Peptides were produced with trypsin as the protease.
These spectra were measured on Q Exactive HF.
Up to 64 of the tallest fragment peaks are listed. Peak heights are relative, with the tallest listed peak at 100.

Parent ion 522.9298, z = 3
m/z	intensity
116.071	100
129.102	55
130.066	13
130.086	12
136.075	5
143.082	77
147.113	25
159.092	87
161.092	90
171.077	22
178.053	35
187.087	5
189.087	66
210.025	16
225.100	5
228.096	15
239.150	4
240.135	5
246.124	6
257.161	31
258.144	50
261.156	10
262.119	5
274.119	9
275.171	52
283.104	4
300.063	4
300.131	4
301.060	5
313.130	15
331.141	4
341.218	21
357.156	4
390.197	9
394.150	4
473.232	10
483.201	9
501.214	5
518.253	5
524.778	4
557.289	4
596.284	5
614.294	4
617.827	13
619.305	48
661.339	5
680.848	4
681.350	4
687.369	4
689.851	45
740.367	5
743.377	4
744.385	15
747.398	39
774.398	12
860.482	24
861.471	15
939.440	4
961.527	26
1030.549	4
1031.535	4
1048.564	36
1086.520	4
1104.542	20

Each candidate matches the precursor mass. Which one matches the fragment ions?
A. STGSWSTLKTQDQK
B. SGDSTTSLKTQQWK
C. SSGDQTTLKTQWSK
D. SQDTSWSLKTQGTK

Candidate A. Matches (b and y ions) = 15 for A, 2 for B, 2 for C and 3 for D.

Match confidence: 0.99
Fragment assignments: 129.102 is y1-H2O | 130.086 is y1-NH3 | 147.113 is y1 | 159.092 is Imm-W | 161.092 is a2 | 171.077 is b2-H2O | 187.087 is y3-NH3^2 | 189.087 is b2 | 228.096 is b3-H2O | 246.124 is internal SW-CO | 257.161 is y2-H2O | 258.144 is y2-NH3 | 274.119 is internal SW | 275.171 is y2 | 313.130 is internal GSW-H2O | 331.141 is internal GSW | 390.197 is y3 | 473.232 is internal KTQD | 501.214 is b5-H2O | 518.253 is y4 | 524.778 is y9^2 | 617.827 is y10^2 | 619.305 is y5 | 661.339 is y11^2 | 680.848 is y12-H2O^2 | 681.350 is y12-H2O^2 iso1 | 689.851 is y12^2 | 740.367 is y13^2 | 747.398 is y6 | 860.482 is y7 | 961.527 is y8 | 1030.549 is y9-H2O | 1048.564 is y9